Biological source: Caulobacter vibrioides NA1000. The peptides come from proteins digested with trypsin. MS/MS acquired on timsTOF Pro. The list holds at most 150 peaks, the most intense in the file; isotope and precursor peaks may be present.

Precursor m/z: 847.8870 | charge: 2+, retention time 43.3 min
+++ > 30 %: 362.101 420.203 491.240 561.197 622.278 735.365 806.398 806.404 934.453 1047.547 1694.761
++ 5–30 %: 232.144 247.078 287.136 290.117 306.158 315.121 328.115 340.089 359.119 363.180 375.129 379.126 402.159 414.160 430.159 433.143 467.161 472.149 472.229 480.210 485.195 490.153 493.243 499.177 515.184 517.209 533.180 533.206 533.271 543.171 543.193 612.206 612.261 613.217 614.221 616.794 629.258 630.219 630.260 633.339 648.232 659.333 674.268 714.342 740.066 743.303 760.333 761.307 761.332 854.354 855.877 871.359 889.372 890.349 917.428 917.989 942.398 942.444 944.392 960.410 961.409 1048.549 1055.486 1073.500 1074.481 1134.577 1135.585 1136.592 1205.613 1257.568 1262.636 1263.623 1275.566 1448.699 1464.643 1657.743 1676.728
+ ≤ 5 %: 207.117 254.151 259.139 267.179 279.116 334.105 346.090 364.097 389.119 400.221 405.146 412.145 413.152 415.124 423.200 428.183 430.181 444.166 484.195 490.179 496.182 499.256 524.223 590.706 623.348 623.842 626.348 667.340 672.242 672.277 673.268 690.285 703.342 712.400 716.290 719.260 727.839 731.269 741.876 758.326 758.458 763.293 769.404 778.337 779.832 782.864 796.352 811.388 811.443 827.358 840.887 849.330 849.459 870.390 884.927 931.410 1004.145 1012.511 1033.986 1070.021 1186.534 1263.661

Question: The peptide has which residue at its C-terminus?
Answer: R = arginine.

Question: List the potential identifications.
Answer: MDDAGASLQAIMAGMGR [99%]

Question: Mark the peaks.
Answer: 622.278 = y6; 934.453 = y9; 1694.761 = p; 735.365 = y7; 806.404 = y8; 420.203 = y4; 561.197 = b6; 362.101 = b3; 491.240 = y5; 1047.547 = y10; 648.232 = b7; 630.219 = b7-18; 743.303 = b8-18; 433.143 = b4; 359.119 = DDAG internal; 1134.577 = y11; 1048.549 = y10 13C; 1135.585 = y11 13C; 889.372 = b9; 761.307 = b8; 1262.636 = y13; 543.193 = b6-18; 1205.613 = y12; 472.149 = b5-18; 871.359 = b9-18; 1448.699 = y15; 917.428 = y9-17; 961.409 = b10 13C; 1275.566 = b13; 960.410 = b10; 232.144 = y2; 287.136 = AGAS internal; 942.398 = b10-18; 1073.500 = b11; 533.206 = a6; 1136.592 = y11 13C2; 363.180 = y3; 1257.568 = b13-18; 247.078 = b2; 490.153 = b5; 1055.486 = b11-18; 334.105 = a3; 405.146 = a4; 400.221 = ASLQ internal; 415.124 = b4-18; 1186.534 = b12-18; 667.340 = y14(2+)

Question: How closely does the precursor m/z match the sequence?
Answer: The error is +0.5 ppm relative to the theoretical m/z of 847.8866.